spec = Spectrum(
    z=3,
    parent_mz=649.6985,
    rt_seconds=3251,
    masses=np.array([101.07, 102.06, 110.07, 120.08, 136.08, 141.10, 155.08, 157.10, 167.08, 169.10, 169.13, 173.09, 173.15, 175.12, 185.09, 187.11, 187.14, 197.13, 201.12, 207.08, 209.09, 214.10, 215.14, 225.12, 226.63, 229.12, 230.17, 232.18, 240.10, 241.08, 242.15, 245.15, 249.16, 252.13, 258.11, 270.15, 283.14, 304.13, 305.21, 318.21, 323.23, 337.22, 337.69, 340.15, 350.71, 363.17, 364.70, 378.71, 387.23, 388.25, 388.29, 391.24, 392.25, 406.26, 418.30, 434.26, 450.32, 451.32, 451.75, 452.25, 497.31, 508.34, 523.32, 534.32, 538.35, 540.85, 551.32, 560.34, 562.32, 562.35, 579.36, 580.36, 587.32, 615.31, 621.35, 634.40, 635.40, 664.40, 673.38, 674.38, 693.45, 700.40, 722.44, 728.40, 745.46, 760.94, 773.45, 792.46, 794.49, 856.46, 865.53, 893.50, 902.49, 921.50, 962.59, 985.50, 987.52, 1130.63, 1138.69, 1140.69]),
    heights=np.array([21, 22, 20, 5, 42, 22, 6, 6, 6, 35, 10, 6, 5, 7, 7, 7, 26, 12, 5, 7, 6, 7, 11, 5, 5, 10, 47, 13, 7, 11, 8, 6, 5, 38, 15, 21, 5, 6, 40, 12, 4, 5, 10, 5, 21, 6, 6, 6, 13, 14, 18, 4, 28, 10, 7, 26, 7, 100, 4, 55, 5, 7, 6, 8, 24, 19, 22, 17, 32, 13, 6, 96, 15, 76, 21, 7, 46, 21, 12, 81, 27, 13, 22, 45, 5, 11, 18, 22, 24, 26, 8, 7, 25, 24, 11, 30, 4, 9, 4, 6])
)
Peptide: [+304.2071]-M[+15.9949]YIQEPATIEK[+304.2071] (99%)
Modified residues: a TMTpro tag on the N-terminus, oxidation on M1 and a TMTpro tag on K11; Chemical formula: C75[13C]14H145N15[15N]4O26S; Calculated mass: 1946.0680 Da; Residues whose order the peaks leave open: none
Fragment annotation:
imm. Q 101.07
imm. E 102.06
imm. Y 136.08
PAT-H2O internal 252.13
PAT internal 270.15
intact tag 305.21
y1+ 451.32
b1+ 452.25
b2-CH4SO+ 551.32
y2-H2O+ 562.35
y2+ 580.36
a2+ 587.32
b2+ 615.31
b3-CH4SO+ 664.40
y3+ 693.45
a3+ 700.40
b3+ 728.40
b4-CH4SO+ 792.46
y4+ 794.49
b4+ 856.46
y5+ 865.53
b5-CH4SO+ 921.50
y6+ 962.59
b5+ 985.50

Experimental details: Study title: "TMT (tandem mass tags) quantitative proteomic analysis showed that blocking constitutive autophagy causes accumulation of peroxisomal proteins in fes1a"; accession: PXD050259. Sample from Arabidopsis thaliana. The protein sample was treated with trypsin for digestion. Fragment spectra were generated by HCD and measured on Q Exactive HF.